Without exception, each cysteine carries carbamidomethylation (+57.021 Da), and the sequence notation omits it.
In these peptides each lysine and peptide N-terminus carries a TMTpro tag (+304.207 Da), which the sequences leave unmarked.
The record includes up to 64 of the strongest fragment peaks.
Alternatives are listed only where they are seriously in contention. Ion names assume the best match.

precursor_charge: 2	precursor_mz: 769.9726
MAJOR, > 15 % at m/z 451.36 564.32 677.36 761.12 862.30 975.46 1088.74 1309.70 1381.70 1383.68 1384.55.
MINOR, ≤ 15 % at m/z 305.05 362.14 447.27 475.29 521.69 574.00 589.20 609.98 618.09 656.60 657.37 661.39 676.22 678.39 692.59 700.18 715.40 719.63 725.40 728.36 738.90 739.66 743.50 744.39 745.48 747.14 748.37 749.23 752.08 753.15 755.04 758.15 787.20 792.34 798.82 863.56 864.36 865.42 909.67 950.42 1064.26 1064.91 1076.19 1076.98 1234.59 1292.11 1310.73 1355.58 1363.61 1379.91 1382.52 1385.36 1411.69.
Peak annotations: y1+ +K at 451.36; y2+ +L at 564.32; y3+ +L at 677.36; y4+ +D at 792.34; y5+ +A at 863.56; y6+ +S at 950.42; b1+ +G at 362.14; b2+ +L at 475.29; b3+ +N at 589.20; b4+ +S at 676.22; b5+ +A at 747.14; b6+ +D at 862.30; b7+ +L at 975.46; b8+ +L at 1088.74; a2+ at 447.27; precursor-H2O++ at 761.12; y3+ isotope at 678.39
Plausible peptides:
1) GLNSADLLK: 0.99
Theoretical neutral mass: 1537.9325 Da | Bonds covered: 8 of 8 | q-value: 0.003 | Precursor neutral mass: 1537.931 Da

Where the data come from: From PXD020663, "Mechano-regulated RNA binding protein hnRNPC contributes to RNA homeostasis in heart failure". The specimen is from Homo sapiens. enzyme=trypsin. Spectra were recorded on Orbitrap Fusion Lumos using CID fragmentation. MS2 resolution: low (0.5 m/z tolerance).